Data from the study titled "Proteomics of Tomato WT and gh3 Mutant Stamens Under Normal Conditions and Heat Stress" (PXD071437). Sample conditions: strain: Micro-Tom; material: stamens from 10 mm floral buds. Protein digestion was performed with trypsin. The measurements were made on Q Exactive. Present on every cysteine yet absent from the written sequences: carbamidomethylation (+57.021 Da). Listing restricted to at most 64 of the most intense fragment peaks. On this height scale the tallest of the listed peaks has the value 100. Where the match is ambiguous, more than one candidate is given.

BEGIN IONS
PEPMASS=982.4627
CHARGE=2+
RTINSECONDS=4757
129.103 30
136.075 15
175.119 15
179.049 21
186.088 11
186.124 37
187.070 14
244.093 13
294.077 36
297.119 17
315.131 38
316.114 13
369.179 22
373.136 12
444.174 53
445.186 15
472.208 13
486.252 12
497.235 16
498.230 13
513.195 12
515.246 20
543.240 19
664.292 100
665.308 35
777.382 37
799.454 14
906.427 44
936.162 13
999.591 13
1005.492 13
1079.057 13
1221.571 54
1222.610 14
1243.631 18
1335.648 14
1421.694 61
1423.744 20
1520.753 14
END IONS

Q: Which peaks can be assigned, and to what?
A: 179.049 (y1 +C), 294.077 (y2 +D), 664.292 (y5 +KLE), 777.382 (y6 +I), 906.427 (y7 +E), 1005.492 (y8 +V), 1221.571 (y10 +ES), 1421.694 (y12 +SI), 1520.753 (y13 +V), 186.088 (b3 +AGG), 315.131 (b4 +E), 444.174 (b5 +E), 543.240 (b6 +V), 297.119 (b4-H2O), 515.246 (a6), 187.070 (GE internal), 244.093 (GGE internal), 316.114 (GEE internal), 373.136 (GGEE internal)

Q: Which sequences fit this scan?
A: AGGEEVSIESVEIKLEDC
P(correct): 99%

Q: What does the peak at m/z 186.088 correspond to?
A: At m/z 186.088: b3, corresponding to the first 3 residues (AGG), charge 1+.